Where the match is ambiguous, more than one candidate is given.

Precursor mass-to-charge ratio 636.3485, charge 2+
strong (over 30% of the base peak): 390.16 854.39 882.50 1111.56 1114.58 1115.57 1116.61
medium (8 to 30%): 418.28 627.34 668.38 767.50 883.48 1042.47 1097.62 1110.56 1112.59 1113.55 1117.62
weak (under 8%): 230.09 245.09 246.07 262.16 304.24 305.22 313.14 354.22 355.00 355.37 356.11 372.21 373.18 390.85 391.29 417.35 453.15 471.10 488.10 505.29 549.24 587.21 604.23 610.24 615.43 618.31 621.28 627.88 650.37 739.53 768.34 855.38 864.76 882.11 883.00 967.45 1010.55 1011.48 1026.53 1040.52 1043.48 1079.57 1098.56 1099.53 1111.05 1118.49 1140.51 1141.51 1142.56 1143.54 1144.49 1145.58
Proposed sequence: [+304.2071]-ISYVDQSR (near certain)
Formula: C49[13C]7H91N13[15N]2O18 | Intensity explained: 50% | Cleavages seen: 6 of 7 | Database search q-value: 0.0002 | Protein match: Energy-dependent translational throttle protein EttA (ettA, A0A291Q8M3) | Position in protein: 386-393 | Neutral mass: 1270.682 Da | Order not fixed by the main ion series: S2-Y3
Ions assigned: 372.21 y3-H2O+, 390.16 y3+, 418.28 b1+, 627.34 p-H2O++, 650.37 b3-H2O+, 668.38 b3+, 767.50 b4+, 768.34 b4+ M+1, 854.39 y7+, 855.38 y7+ M+1, 882.50 b5+, 1010.55 b6+, 1011.48 b6+ M+1, 1097.62 b7+, 1098.56 b7+ M+1

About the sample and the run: Source organism: Streptomyces formicae. Sample conditions: material: whole-cell biomass; medium: SFM agar; time: 5 days growth. The proteins underwent trypsin digestion. The spectra come from Orbitrap Eclipse, and fragmentation was by CID. MS2 resolution: low (0.5 m/z tolerance).